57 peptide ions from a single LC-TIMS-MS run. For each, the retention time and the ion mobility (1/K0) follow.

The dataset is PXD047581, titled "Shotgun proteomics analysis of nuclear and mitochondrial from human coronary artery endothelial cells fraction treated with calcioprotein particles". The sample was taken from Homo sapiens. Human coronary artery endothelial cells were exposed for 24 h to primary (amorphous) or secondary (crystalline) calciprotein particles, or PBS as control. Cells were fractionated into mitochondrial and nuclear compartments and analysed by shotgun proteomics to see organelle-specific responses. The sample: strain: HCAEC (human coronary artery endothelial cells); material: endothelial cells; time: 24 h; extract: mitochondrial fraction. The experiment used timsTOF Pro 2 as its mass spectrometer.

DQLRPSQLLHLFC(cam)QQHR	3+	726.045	35.1	0.949
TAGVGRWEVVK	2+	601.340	16.4	0.941
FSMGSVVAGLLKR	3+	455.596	42.3	0.805
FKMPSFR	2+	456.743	22.0	0.793
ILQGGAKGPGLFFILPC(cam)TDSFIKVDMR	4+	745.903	50.5	0.965
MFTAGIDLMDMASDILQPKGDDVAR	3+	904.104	52.4	1.043
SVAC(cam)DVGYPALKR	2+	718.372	17.6	0.995
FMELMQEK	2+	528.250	24.3	0.871
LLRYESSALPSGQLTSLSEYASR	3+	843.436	37.2	0.982
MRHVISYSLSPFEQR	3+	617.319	25.1	0.836
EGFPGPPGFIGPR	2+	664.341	36.0	0.914
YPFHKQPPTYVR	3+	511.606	12.3	0.816
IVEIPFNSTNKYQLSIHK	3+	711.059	31.2	0.940
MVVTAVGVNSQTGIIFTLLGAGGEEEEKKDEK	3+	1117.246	48.6	1.192
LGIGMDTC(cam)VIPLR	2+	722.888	42.5	1.002
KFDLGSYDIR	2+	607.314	25.4	0.950
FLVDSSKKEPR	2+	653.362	9.5	0.982
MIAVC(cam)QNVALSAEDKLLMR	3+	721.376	40.2	0.999
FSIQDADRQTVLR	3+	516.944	24.4	0.779
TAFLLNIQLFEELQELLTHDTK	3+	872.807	54.4	1.067
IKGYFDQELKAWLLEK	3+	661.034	41.8	0.952
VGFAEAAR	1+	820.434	19.6	1.132
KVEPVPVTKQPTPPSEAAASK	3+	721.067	13.8	0.872
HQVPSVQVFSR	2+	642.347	18.1	0.927
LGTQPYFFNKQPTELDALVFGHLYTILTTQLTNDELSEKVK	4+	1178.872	52.8	1.309
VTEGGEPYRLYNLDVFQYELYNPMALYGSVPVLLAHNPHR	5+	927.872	51.8	1.071
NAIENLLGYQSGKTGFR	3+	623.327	29.8	0.854
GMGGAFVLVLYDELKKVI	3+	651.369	54.0	0.949
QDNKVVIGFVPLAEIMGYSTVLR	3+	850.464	52.5	0.978
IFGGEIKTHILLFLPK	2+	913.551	43.5	1.206
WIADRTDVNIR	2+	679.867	20.0	0.978
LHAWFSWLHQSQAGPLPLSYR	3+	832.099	43.9	1.005
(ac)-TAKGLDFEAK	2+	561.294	26.1	0.872
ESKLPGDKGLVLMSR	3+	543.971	21.0	0.855
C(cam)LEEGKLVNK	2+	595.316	10.1	0.921
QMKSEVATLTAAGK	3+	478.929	13.8	0.779
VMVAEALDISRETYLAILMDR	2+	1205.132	51.4	1.385
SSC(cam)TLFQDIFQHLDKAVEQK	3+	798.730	48.3	0.995
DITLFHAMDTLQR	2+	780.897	40.1	1.049
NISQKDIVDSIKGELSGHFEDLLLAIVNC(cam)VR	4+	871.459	53.7	0.942
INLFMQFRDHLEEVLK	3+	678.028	48.7	0.896
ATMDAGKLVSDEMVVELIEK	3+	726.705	46.2	0.974
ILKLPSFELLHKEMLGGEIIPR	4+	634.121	45.6	0.909
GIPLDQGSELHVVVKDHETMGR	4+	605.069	25.2	0.885
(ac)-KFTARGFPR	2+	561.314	16.2	0.885
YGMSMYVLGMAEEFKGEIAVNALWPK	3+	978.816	52.5	1.234
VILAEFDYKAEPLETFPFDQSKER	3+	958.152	44.5	1.050
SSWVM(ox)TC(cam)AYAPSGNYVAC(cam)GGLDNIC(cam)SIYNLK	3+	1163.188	46.9	1.085
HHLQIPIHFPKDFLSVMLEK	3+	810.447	45.9	1.005
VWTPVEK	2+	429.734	11.7	0.781
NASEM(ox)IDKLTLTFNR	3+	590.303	30.7	0.852
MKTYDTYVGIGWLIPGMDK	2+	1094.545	48.5	1.233
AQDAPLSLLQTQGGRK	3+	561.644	24.4	0.828
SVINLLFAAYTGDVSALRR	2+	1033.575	51.0	1.299
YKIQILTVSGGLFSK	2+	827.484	41.2	1.074
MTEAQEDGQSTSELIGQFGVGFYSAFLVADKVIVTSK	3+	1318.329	53.8	1.197
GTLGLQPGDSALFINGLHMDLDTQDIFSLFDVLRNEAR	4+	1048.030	54.2	1.201